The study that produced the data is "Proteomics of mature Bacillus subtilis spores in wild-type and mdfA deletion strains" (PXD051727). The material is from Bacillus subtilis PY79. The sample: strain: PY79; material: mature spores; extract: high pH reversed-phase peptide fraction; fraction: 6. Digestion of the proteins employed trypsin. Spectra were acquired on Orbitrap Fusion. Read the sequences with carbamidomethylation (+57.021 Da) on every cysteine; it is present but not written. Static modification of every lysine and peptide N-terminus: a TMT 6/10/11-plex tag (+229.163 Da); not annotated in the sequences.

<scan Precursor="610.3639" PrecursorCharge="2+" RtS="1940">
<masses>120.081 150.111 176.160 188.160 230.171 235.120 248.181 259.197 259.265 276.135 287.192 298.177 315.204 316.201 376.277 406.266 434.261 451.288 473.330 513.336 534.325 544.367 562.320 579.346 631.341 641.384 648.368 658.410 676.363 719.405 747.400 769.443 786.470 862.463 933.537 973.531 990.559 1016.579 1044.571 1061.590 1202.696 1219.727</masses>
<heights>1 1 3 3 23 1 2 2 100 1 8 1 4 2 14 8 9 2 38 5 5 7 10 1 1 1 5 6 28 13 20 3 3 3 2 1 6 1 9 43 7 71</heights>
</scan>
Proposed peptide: GFQNAPK
Match confidence: confident
Error: +0.5 ppm; Intensity explained: 58%; Backbone bonds with an ion: 6 of 6; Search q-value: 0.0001; Protein's organism: Bacillus subtilis; Observed mass: 1218.713 Da; Stretches of unproven order: none
Peak assignments: {"y(1)": 376.28, "y(2)": 473.33, "y(3)": 544.37, "y(4)": 658.41, "y(5)": 786.47, "y(6)": 933.54, "b(1)": 287.19, "b(2)": 434.26, "b(3)": 562.32, "b(4)": 676.36, "b(5)": 747.40, "y(4)-NH3": 641.38, "y(5)-NH3": 769.44, "a(1)": 259.20, "a(2)": 406.27, "a(3)": 534.33, "a(4)": 648.37, "a(5)": 719.41, "precursor": 1219.73, "imm. F": 120.08, "cleaved tag": 230.17}